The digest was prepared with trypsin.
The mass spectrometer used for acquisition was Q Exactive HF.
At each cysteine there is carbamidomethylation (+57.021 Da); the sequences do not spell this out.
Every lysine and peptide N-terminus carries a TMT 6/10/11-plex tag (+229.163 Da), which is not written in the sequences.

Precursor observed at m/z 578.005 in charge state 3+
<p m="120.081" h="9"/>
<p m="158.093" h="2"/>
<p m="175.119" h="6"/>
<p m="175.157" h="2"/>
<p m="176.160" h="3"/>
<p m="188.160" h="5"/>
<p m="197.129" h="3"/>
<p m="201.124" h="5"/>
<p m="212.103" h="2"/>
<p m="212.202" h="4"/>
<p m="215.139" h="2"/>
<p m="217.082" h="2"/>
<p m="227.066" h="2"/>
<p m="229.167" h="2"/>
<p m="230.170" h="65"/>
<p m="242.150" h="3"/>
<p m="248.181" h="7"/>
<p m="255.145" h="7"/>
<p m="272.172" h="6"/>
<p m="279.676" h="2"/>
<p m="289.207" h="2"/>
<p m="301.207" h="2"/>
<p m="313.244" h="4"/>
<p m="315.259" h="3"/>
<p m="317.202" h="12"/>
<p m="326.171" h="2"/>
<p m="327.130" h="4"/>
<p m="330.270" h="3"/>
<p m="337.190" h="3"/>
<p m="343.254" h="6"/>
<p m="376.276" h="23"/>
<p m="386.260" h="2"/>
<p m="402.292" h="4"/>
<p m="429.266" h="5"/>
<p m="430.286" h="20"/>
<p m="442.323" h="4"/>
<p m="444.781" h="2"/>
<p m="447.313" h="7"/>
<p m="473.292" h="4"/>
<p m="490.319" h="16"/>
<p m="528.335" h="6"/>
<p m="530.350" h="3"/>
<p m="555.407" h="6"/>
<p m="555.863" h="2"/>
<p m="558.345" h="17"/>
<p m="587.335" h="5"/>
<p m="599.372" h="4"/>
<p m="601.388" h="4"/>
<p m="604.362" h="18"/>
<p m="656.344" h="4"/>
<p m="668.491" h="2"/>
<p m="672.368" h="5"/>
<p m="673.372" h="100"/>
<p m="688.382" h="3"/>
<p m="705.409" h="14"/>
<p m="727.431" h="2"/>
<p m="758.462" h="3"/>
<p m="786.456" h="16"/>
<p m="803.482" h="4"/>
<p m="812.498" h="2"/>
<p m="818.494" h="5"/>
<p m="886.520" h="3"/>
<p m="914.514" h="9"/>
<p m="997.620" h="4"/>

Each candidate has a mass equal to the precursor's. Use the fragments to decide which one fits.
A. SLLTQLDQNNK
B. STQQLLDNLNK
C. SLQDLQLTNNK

The answer is C, SLQDLQLTNNK.

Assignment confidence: high, 99%
Marked peaks: y1 +K at 376.276, y2 +N at 490.319, y3 +N at 604.362, y4 +T at 705.409, y5 +L at 818.494, b1 +S at 317.202, b2 +L at 430.286, b3 +Q at 558.345, b4 +D at 673.372, b5 +L at 786.456, b6 +Q at 914.514, y2-NH3 at 473.292, y3-NH3 at 587.335, y4-NH3 at 688.382, b4-NH3 at 656.344, a1 at 289.207, a2 at 402.292, a3 at 530.350, a5 at 758.462, a6 at 886.520, LT-H2O internal at 197.129, LT internal at 215.139, LQ internal at 242.150, intact tag at 230.170